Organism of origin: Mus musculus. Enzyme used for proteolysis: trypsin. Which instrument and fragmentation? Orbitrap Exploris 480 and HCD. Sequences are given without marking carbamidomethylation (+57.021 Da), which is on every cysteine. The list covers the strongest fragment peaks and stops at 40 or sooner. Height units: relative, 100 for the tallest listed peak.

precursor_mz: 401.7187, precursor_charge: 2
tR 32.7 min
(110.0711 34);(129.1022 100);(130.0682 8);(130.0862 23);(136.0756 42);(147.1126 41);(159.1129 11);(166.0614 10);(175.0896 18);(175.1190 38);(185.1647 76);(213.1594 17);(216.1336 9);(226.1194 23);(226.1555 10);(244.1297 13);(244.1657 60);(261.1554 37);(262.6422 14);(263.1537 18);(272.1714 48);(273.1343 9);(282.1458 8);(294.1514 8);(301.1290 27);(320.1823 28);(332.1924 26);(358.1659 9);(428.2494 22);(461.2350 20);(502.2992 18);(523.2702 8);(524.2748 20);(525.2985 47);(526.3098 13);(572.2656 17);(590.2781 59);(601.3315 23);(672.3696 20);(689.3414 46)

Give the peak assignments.
129.1022	y1-H2O+
130.0862	y1-NH3+
147.1126	y1+
185.1647	a2+
213.1594	b2+
244.1297	y2-NH3+
261.1554	y2+
332.1924	y3+
461.2350	y4+
524.2748	b5-H2O+
572.2656	y5-H2O+
590.2781	y5+
689.3414	y6+

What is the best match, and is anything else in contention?
- IVEEANK, probability 99%

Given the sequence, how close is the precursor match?
The error is -0.5 ppm relative to the theoretical m/z of 401.7189.